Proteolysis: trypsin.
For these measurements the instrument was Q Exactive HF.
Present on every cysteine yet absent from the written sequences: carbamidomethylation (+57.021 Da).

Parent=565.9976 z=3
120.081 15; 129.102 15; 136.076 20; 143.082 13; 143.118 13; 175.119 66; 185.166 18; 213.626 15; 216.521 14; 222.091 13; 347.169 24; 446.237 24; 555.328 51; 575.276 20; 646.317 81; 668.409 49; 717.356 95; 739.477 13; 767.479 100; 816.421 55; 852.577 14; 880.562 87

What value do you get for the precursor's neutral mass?
1694.971 Da, which is the difference m/z − 1.00728 multiplied by 3.

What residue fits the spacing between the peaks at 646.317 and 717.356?
Observed 71.039, residue mass 71.037, matched to alanine (A).

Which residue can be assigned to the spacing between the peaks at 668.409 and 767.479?
The difference is 99.070, which corresponds to valine (V), residue mass 99.068.

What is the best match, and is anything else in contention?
{"RLGIDLVLVAAEVGDR": "very strong"}

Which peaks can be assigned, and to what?
| m/z | ion |
|---|---|
| 767.479 | b7+ |
| 717.356 | y7+ |
| 880.562 | b8+ |
| 646.317 | y6+ |
| 175.119 | y1+ |
| 816.421 | y8+ |
| 555.328 | b5+ |
| 668.409 | b6+ |
| 446.237 | y4+ |
| 347.169 | y3+ |
| 575.276 | y5+ |
| 143.082 | int. AA |

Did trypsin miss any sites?
1, after R1.